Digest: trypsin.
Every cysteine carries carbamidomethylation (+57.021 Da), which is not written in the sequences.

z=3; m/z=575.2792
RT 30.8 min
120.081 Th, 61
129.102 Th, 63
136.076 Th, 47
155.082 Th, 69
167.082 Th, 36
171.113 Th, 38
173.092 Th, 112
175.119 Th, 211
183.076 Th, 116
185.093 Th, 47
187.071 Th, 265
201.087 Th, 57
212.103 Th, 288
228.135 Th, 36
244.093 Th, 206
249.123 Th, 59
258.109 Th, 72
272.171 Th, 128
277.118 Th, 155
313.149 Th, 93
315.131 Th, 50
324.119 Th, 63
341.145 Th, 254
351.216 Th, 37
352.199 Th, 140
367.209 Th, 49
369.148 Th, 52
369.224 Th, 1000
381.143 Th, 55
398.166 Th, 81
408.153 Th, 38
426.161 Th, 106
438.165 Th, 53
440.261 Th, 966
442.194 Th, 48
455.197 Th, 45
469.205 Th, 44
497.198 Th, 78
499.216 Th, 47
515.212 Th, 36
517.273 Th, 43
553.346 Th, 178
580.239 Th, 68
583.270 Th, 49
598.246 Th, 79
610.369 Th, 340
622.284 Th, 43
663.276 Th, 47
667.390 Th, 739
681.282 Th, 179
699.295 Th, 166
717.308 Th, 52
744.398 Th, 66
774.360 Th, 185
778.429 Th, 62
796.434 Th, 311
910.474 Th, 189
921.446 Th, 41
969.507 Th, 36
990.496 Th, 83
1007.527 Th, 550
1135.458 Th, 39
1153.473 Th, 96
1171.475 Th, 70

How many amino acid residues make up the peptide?
18 amino acid residues.

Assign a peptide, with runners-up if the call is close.
EAGEGATTPNEGGLAPPR
Confidence: 99%
Runners-up: -

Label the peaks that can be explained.
ion	m/z
internal GL	171.113
a2+	173.092
y1+	175.119
b2-H2O+	183.076
internal GE	187.071
b2+	201.087
internal PN	212.103
internal GGL	228.135
internal NE	244.093
b3+	258.109
y2+	272.171
internal TPN	313.149
internal AGEG	315.131
internal PNE	341.145
y3-H2O+	351.216
y3-NH3+	352.199
y3+	369.224
internal PNEG	398.166
b5-H2O+	426.161
y4+	440.261
internal TPNE	442.194
b6-H2O+	497.198
b6+	515.212
y5+	553.346
b7-H2O+	598.246
y6+	610.369
y7+	667.390
b8-H2O+	699.295
b8+	717.308
y8-H2O+	778.429
y8+	796.434
y9+	910.474
y10-NH3+	990.496
y10+	1007.527
b13-H2O+	1153.473
b13+	1171.475